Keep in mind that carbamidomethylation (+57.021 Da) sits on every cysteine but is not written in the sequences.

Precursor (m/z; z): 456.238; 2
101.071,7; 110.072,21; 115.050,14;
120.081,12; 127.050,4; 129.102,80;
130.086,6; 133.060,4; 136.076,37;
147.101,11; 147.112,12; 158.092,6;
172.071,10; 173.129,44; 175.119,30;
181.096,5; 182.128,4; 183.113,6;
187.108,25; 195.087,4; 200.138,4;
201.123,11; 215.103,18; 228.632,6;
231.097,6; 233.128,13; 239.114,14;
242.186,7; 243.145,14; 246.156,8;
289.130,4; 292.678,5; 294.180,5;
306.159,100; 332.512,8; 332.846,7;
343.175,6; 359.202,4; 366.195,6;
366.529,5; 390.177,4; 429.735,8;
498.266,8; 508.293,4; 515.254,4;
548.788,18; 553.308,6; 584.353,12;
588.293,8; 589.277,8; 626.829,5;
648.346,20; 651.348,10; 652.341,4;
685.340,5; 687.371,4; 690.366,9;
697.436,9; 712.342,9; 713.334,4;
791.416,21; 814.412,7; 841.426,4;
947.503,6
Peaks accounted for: 147.11 y1 +K | 294.18 y2 +F | 651.35 y6 | 814.41 y7 +Y | 129.10 y1-H2O | 130.09 y1-NH3 | 233.13 a2 | 101.07 Imm-Q | 120.08 Imm-F | 136.08 Imm-Y
Best hit: PYGQATFK
ID confidence: 0.65

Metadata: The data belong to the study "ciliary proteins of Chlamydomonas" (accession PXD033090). The sample was sourced from Chlamydomonas reinhardtii. Sample details: strain: 21gr (CC-1690, mt+); genotype: wild type; material: cilia. Proteins were cut into peptides with trypsin. Acquired on Q Exactive HF with HCD.